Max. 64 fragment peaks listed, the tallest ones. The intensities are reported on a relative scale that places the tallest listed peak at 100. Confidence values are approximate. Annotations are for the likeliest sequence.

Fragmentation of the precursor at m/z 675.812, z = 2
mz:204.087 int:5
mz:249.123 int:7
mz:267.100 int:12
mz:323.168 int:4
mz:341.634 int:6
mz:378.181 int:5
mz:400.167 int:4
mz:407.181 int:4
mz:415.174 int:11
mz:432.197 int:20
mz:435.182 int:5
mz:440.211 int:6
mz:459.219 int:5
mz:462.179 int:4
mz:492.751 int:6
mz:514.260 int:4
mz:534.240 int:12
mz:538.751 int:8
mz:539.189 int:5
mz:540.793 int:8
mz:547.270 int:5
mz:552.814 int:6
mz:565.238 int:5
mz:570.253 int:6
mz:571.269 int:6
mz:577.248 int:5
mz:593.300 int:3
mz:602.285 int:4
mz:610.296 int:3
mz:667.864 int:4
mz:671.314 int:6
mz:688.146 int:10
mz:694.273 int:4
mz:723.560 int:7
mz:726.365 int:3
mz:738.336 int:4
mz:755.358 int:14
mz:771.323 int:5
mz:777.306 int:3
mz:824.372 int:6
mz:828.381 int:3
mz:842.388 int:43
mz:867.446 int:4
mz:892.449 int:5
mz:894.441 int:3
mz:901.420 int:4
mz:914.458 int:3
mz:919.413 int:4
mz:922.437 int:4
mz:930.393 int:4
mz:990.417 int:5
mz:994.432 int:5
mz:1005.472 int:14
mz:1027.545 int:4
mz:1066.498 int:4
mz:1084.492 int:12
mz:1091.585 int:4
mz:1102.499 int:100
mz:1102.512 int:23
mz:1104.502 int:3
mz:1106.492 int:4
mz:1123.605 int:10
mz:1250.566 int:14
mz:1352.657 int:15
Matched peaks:
mz,ion
842.388,y7
1102.512,y9
432.197,y3
1005.472,y8
755.358,y6
1084.492,y9-H2O
415.174,y3-NH3
249.123,b2
671.314,int. PYSSVH
824.372,y7-H2O
435.182,int. PYSS
378.181,y6^2
901.420,b8-H2O
919.413,b8
738.336,y6-NH3
Hits:
#1 TFPYSSVHPC(cam)R, 99%
Calculated monoisotopic mass: 1349.6187 Da | Backbone bonds with an ion: 5 of 10 | Protein: SPEM family member 3 (Spem3, A0A1B0GT45) | Residues: 539-549 | Measured neutral mass: 1349.609 Da | Order not fixed by the main ion series: T1-F2, S6-H8, P9-R11

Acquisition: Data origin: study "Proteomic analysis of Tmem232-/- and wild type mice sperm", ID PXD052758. The sample under study is from Mus musculus. The sample: material: sperm from caudal epididymis; time: 8 weeks old; multiplexed genotypes: Tmem232 knockout and wild type. Protease: trypsin. Analysis was carried out on timsTOF Pro. These are deconvoluted peaks, so an ion of higher charge, the precursor included, can appear at its 1+ m/z.